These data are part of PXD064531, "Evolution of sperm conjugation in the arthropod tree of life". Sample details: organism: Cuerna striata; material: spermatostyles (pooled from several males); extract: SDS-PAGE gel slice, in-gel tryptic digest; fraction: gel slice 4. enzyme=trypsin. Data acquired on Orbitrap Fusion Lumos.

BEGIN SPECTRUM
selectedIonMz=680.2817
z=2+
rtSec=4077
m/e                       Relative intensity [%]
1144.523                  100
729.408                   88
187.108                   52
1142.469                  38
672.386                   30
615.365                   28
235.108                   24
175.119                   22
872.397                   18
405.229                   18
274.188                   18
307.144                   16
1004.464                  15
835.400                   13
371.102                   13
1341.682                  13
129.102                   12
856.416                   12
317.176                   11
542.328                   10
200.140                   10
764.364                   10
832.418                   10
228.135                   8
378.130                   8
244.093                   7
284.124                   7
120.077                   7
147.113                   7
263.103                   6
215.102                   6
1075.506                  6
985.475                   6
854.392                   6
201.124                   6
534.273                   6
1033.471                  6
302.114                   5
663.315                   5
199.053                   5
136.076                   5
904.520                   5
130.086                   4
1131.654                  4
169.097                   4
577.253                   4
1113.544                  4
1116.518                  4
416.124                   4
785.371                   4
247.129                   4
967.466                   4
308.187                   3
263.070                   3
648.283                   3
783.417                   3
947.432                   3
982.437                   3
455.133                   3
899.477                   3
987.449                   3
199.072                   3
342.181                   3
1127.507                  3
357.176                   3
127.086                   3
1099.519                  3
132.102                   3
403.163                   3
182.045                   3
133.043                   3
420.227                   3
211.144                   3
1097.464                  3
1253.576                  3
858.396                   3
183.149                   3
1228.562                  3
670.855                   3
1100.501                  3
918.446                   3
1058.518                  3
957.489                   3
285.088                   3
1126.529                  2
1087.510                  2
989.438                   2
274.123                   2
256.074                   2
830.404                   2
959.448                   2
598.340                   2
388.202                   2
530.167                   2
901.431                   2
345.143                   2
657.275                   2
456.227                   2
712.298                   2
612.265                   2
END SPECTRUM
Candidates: {"DFDM(ox)ATENIC(cam)K": "highly likely, 90%"}
PTMs: oxidation on M4 and carbamidomethylation on C10 | Elemental formula: C55H86N14O22S2 | Monoisotopic mass: 1358.5483 Da | Error: +0.4 ppm | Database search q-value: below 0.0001 | From protein: EF-hand domain-containing protein (g.34039, A0A1B6FCQ7) | Neutral mass: 1358.549 Da | Residues the ladder does not order: D1-F2
Ions assigned:
129.102 → y1-H2O
130.086 → y1-NH3
133.043 → C(cam) immonium
147.113 → y1
235.108 → a2
263.103 → b2
307.144 → y2
378.130 → b3
420.227 → y3
534.273 → y4
648.283 → p-CH4SO++
663.315 → y5
764.364 → y6
835.400 → y7
982.437 → y8
1033.471 → y9-CH4SO
1097.464 → y9